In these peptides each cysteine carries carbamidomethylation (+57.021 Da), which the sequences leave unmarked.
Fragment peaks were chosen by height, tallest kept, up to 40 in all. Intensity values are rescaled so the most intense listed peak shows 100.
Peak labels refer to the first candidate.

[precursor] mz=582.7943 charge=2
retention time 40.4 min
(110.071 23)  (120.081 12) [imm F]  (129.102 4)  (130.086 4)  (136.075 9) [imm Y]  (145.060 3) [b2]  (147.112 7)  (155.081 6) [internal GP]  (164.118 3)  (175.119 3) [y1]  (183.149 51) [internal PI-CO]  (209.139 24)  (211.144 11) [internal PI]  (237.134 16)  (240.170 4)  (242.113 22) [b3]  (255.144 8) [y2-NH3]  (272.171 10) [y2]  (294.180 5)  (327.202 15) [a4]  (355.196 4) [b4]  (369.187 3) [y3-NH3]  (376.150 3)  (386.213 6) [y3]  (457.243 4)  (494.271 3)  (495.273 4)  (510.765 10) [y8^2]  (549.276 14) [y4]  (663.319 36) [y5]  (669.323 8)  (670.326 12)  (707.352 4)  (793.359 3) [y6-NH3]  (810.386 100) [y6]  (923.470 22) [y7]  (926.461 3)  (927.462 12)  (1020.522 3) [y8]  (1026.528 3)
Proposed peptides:
1) SGPIFNYNPR (confidence 99%)
Chemical formula: C53H77N15O15; Precursor mass error: +1.5 ppm; Backbone bonds with an ion: 8 of 9; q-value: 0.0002; Observed mass: 1163.574 Da
Another precursor seems to contribute: HVSGIPDYFK [z=2] - 147.112 -> y1; 237.134 -> b2; 294.180 -> y2; 457.243 -> y3; 494.271 -> b5; 669.323 -> y5; 926.461 -> y8

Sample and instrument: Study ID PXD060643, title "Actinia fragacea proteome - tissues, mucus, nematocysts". The sample comes from Actinia fragacea. Conditions of this sample: material: nematocysts; extract: SDT buffer protein extract, trypsin digest. enzyme=trypsin. These spectra were measured on Q Exactive HF.